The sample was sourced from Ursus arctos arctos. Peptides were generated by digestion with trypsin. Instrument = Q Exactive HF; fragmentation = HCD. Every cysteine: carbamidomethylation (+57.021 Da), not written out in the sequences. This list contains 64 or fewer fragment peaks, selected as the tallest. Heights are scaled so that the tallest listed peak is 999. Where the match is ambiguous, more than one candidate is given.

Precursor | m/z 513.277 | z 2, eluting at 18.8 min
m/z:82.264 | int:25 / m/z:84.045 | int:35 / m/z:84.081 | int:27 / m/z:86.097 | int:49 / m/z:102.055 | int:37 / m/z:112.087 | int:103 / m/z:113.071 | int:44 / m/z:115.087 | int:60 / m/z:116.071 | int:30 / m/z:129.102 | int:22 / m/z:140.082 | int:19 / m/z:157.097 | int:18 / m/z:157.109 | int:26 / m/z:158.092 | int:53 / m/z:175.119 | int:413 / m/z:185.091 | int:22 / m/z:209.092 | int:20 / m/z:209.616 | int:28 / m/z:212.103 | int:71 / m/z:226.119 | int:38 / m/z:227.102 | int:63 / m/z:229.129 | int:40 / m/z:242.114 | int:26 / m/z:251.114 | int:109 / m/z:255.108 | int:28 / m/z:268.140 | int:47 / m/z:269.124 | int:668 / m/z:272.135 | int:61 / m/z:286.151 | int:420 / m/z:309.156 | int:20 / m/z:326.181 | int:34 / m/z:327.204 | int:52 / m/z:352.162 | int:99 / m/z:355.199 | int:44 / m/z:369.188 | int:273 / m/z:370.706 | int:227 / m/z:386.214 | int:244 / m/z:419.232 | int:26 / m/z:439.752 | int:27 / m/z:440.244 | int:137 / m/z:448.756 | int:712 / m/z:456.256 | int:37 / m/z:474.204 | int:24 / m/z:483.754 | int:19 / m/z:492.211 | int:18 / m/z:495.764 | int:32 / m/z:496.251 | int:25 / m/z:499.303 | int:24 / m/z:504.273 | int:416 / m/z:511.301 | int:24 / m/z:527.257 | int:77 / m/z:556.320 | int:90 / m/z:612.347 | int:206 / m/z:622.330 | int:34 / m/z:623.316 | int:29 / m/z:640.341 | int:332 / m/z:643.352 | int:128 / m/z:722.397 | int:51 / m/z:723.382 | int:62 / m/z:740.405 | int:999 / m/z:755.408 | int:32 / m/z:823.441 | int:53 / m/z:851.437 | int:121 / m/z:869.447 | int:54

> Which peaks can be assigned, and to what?
175.119 y(1); 386.214 y(3); 499.303 y(4); 556.320 y(5); 643.352 y(6); 740.405 y(7); 370.706 y(7)²⁺; 448.756 y(8)²⁺; 286.151 b(2); 527.257 b(5); 640.341 b(6); 851.437 b(8); 157.109 y(1)-H2O; 158.092 y(1)-NH3; 272.135 y(2)-NH3; 369.188 y(3)-NH3; 722.397 y(7)-H2O; 723.382 y(7)-NH3; 439.752 y(8)-H2O²⁺; 440.244 y(8)-NH3²⁺; 268.140 b(2)-H2O; 269.124 b(2)-NH3; 622.330 b(6)-H2O; 623.316 b(6)-NH3; 102.055 a(1); 612.347 a(6); 823.441 a(8); 504.273 p-H2O²⁺; 157.097 internal PS-CO; 185.091 internal PS; 212.103 internal PN; 242.114 internal PSG; 355.199 internal PSGI; 84.045 immonium E-H2O; 86.097 immonium L/I; 112.087 immonium R-NH3

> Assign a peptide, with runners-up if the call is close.
- ERPSGIPNR: 99%

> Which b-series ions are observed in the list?
b2, b5, b6 and b8.